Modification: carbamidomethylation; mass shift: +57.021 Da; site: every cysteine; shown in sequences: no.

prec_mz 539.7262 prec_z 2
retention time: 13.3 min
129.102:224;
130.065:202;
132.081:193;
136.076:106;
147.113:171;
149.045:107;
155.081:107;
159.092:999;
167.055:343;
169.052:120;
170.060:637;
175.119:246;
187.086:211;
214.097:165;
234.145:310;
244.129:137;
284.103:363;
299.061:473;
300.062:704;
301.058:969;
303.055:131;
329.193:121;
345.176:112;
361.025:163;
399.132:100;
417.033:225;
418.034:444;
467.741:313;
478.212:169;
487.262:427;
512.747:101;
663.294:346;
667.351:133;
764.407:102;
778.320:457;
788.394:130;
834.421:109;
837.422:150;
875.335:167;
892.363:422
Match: WNDGQDESK
Estimated probability: 0.99
Mods: none; Formula: C44H63N13O19; Monoisotopic mass: 1077.4363 Da; Precursor mass error: +1.4 ppm; Explained intensity: 35%; Cleavages seen: 6 of 8; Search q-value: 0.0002; Protein's organism: Phaffia rhodozyma; Precursor neutral mass: 1077.438 Da; Residues the ladder does not order: G4-Q5, D6-E7
Annotated peaks: 129.102 y1-H2O, 147.113 y1, 159.092 Imm-W, 234.145 y2, 284.103 b2-NH3, 345.176 y3-H2O, 399.132 b3-NH3, 478.212 y4, 663.294 y6, 778.320 y7, 875.335 y8-NH3, 892.363 y8

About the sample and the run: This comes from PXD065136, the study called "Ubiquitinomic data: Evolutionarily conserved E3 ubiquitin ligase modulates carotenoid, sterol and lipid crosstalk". The sample derives from Phaffia rhodozyma. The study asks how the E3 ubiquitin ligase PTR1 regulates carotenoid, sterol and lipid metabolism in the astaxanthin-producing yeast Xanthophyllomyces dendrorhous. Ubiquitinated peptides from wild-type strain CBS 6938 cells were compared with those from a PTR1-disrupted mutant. Recorded for this sample: strain: CBS 6938; material: cells; time: 12 h culture; extract: K-ε-GG ubiquitin remnant peptide enrichment. The protease used was trypsin. The mass spectrometer used was Q Exactive HF-X, with HCD as the fragmentation method.